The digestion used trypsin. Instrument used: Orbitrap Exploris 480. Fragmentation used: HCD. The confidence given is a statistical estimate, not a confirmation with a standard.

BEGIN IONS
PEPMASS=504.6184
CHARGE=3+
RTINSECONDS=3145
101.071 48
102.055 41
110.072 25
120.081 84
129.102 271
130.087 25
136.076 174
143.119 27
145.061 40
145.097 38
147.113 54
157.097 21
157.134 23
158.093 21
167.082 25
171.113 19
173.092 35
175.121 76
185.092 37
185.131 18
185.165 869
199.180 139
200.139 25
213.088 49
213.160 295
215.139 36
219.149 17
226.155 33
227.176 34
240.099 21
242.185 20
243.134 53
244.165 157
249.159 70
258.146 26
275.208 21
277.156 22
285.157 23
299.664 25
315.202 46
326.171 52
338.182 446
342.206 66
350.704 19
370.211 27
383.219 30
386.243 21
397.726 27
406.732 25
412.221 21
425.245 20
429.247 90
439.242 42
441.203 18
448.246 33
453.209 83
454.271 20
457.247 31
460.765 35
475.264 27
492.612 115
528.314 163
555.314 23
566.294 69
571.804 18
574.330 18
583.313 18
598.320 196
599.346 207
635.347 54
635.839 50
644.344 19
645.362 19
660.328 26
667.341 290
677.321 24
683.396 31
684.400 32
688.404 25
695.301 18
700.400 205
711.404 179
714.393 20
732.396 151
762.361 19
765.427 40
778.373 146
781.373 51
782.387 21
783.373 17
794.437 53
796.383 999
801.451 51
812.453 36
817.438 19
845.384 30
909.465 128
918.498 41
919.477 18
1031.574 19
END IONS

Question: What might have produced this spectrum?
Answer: SGLKPDITTAVNAPK (99%)

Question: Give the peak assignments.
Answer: 129.10 [y1-H2O], 130.09 [y1-NH3], 145.06 [b2], 147.11 [y1], 226.16 [y2-H2O], 244.17 [y2], 258.15 [b3], 285.16 [int(AVN)], 299.66 [b6(2+)], 315.20 [y3], 326.17 [int(PDI)], 350.70 [y7(2+)], 386.24 [b4], 397.73 [b8-H2O(2+)], 406.73 [b8(2+)], 412.22 [y4-NH3], 429.25 [y4], 448.25 [b9-H2O(2+)], 528.31 [y5], 598.32 [b6], 599.35 [y6], 684.40 [y13(2+)], 700.40 [y7], 711.40 [b7], 794.44 [b8-H2O], 801.45 [y8], 812.45 [b8]
Looks chimeric with: VIETIDYR [z=2] - 175.12 [y1], 213.16 [b2], 338.18 [y2], 342.21 [b3], 453.21 [y3], 566.29 [y4], 667.34 [y5], 796.38 [y6], 909.47 [y7]